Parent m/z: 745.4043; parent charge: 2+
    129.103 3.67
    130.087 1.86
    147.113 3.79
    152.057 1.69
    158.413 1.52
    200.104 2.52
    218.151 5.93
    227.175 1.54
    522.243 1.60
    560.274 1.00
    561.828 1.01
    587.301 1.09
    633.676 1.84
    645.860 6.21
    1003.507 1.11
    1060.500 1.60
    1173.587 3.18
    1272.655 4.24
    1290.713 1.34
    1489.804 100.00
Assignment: AQFEEERVALVAK
Conf.: highly likely, 90%
Mods: none
Precursor mass error: +0.3 ppm
Cleavages seen: 5 of 12
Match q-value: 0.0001
Protein's organism: Escherichia coli
Order not shown by the fragments: A1-Q2, F3-A9
Fragment ions:
m/z 147.113: y1
m/z 218.151: y2
m/z 1290.713: y11
m/z 645.860: y11 2+
m/z 200.104: b2
m/z 1060.500: b9
m/z 1173.587: b10
m/z 587.301: b10 2+
m/z 1272.655: b11
m/z 129.103: y1-H2O
m/z 130.087: y1-NH3
m/z 522.243: b9-NH3 2+
m/z 1489.804: prec

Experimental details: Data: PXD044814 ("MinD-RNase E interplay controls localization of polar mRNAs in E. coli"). Organism(s): Escherichia coli. Recorded for this sample: strain: chi1488 (minicell-producing); material: minicells (cell poles); extract: anti-GFP pull-down of MS2-GFP-bound RNA, on-bead tryptic digest. Protease: trypsin. Tandem mass spectra were obtained on Q Exactive Plus. Note that fragments of known charge are reported as if singly charged.